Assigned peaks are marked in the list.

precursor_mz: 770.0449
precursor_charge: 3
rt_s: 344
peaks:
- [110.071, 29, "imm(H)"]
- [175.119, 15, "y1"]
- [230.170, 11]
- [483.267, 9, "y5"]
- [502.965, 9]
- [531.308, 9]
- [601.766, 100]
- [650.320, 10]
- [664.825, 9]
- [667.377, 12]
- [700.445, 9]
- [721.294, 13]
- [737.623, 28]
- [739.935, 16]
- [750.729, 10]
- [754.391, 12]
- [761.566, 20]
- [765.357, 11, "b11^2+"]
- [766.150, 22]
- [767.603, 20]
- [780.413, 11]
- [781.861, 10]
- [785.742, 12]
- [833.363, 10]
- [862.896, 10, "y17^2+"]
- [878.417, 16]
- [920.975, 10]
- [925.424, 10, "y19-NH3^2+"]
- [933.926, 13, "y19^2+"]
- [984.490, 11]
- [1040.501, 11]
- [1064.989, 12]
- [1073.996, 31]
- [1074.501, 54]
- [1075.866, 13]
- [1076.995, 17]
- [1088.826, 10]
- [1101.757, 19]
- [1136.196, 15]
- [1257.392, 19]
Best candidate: [TMTpro]-HAAYSVGWEMAPAGAPGPGR and a sodium ion in place of a proton (+21.982 Da), position not fixed by the fragments [40%]

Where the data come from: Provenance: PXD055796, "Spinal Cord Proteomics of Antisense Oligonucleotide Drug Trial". Origin (species): Homo sapiens. The sample: run type: fraction series; material: spinal cord tissue; extract: high-pH reversed-phase peptide fraction; fraction: 86. Digestion enzyme: trypsin. Data were collected with HCD fragmentation on Orbitrap Astral.